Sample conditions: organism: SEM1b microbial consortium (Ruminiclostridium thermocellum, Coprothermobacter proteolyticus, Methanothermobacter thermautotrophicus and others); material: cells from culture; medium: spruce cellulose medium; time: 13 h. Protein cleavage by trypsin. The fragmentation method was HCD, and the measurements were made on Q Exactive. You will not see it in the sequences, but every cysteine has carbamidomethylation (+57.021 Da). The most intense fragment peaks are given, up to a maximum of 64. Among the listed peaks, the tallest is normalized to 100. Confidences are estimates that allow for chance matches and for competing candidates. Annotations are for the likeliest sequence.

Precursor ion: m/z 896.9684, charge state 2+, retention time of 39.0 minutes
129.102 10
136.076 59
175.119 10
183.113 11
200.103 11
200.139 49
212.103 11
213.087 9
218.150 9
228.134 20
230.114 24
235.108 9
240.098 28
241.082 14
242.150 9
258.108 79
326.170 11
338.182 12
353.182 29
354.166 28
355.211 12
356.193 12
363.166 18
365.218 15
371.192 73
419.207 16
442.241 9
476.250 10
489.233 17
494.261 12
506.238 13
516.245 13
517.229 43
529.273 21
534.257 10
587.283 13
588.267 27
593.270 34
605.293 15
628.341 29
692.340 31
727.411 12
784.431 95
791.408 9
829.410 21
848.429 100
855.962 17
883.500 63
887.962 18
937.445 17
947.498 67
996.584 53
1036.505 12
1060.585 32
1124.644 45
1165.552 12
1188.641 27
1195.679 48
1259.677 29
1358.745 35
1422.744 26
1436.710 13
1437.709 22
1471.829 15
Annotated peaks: {"175.119": "y1", "419.207": "y3", "506.238": "y4", "593.270": "y5", "692.340": "y6", "791.408": "y7", "848.429": "y8", "947.498": "y9", "1060.585": "y10", "1188.641": "y11", "1259.677": "y12", "1422.744": "y13", "258.108": "b2", "371.192": "b3", "534.257": "b4", "605.293": "b5", "355.211": "y3-CH4SO", "442.241": "y4-CH4SO", "529.273": "y5-CH4SO", "628.341": "y6-CH4SO", "727.411": "y7-CH4SO", "784.431": "y8-CH4SO", "883.500": "y9-CH4SO", "996.584": "y10-CH4SO", "1124.644": "y11-CH4SO", "1195.679": "y12-CH4SO", "1358.745": "y13-CH4SO", "1471.829": "y14-CH4SO", "240.098": "b2-H2O", "241.082": "b2-NH3", "353.182": "b3-H2O", "354.166": "b3-NH3", "516.245": "b4-H2O", "517.229": "b4-NH3", "587.283": "b5-H2O", "588.267": "b5-NH3", "829.410": "b7-NH3", "230.114": "a2", "887.962": "precursor-H2O++", "200.103": "int(AQ)", "235.108": "int(YA)", "242.150": "int(QL)", "363.166": "int(YAQ)", "476.250": "int(LYAQ)", "136.076": "immonium Y"}
Potential peptides:
1. QELYAQLVGVVSSPM[Oxidation]R (0.99)
Theoretical neutral mass: 1791.9189 Da
Precursor error: +1.9 ppm
Bond coverage: 13 of 15
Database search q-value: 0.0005
Source protein: Large ribosomal subunit protein uL10 (rplJ, B5Y932)
Protein's organism: Coprothermobacter proteolyticus
Residues whose order the peaks leave open: Q1-E2, P14-M15